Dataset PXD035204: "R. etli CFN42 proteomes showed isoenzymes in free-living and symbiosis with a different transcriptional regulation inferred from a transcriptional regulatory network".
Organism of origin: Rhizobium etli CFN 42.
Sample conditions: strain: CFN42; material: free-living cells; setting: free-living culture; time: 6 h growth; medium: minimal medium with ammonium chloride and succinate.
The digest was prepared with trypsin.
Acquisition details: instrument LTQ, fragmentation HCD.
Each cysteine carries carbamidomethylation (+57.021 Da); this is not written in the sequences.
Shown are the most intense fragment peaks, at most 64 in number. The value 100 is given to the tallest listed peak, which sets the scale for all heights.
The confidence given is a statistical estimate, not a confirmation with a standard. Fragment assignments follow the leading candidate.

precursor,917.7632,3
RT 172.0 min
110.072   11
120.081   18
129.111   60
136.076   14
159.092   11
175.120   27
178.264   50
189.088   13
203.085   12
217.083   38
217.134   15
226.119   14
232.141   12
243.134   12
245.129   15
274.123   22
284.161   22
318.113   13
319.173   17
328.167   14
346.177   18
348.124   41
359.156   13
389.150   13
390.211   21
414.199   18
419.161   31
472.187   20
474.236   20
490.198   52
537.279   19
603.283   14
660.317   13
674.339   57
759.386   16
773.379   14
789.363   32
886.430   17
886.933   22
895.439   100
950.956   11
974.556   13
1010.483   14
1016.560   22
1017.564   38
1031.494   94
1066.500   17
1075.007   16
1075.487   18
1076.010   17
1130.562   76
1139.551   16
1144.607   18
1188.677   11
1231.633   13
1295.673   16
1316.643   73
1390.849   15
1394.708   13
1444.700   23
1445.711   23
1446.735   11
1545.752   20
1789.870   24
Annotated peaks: 110.072 is immonium H, 120.081 is immonium F, 159.092 is immonium W, 175.120 is y1, 189.088 is a2, 203.085 is int(MA), 217.083 is b2, 217.134 is int(PF-CO), 232.141 is y2, 243.134 is int(IE), 245.129 is int(PF), 274.123 is int(MAA), 318.113 is int(DMA), 319.173 is y3, 328.167 is int(PFT-H2O), 346.177 is int(PFT), 348.124 is b3, 389.150 is int(DMAA), 390.211 is y4, 419.161 is b4, 472.187 is b5-H2O, 474.236 is int(PFTQ), 490.198 is b5, 537.279 is y5, 603.283 is b6, 660.317 is int(PFTQW), 674.339 is y6, 759.386 is int(PFTQWV), 773.379 is y13²⁺, 789.363 is y7, 886.430 is y15-H2O²⁺, 886.933 is y15-NH3²⁺, 895.439 is y15²⁺, 950.956 is y16-H2O²⁺, 1010.483 is y17²⁺, 1031.494 is y9, 1066.500 is y18-NH3²⁺, 1075.007 is y18²⁺, 1130.562 is y10, 1316.643 is y11, 1444.700 is y12, 1445.711 is y12 isotope, 1545.752 is y13, 1789.870 is y15
Assignment: TDMAAIETEPFTQWVIEDHFASGR, probability 0.99
Mods: none; Elemental formula: C122H179N31O40S; Monoisotopic mass: 2750.2646 Da; Intensity explained: 74%; Bond coverage: 19 of 23; Protein match: D-mannonate oxidoreductase protein (uxuB, Q2KE21); Order not shown by the fragments: T1-D2, T8-E9, P10-F11, I16-E17